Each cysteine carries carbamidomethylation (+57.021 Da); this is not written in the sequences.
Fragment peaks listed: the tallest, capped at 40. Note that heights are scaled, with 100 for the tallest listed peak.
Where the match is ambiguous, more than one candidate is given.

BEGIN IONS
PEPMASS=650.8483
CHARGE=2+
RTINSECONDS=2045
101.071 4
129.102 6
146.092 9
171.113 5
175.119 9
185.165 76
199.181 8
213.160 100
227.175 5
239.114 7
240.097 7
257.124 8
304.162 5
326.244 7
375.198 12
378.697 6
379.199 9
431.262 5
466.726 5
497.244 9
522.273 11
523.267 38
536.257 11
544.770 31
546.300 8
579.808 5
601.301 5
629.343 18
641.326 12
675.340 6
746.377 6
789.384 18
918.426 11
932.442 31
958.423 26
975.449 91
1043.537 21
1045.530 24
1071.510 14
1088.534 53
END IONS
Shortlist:
1. VLIGENEK(+43.01)AER (0.90)
PTMs: carbamylation on K8; Molecular formula: C54H93N17O20; Calculated mass: 1299.6783 Da; Precursor error: +2.9 ppm; Precursor neutral mass: 1299.682 Da; Order not fixed by the main ion series: V1-L2
Fragment matches: internal IG = 171.113 | y1 = 175.119 | a2 = 185.165 | internal LI-CO = 199.181 | b2 = 213.160 | internal LI = 227.175 | y2 = 304.162 | b3 = 326.244 | y3 = 375.198 | y9-NH3(2+) = 536.257 | y9(2+) = 544.770 | y4 = 546.300 | y5 = 675.340 | y6 = 789.384 | y7 = 918.426 | y8-NH3 = 958.423 | y8 = 975.449 | y9-NH3 = 1071.510 | y9 = 1088.534

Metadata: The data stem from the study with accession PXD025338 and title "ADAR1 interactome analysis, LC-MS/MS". The sample comes from Homo sapiens. Conditions of this sample: strain: HEK-293T; material: cells. For digestion, trypsin was used. Instrument: Q Exactive, HCD.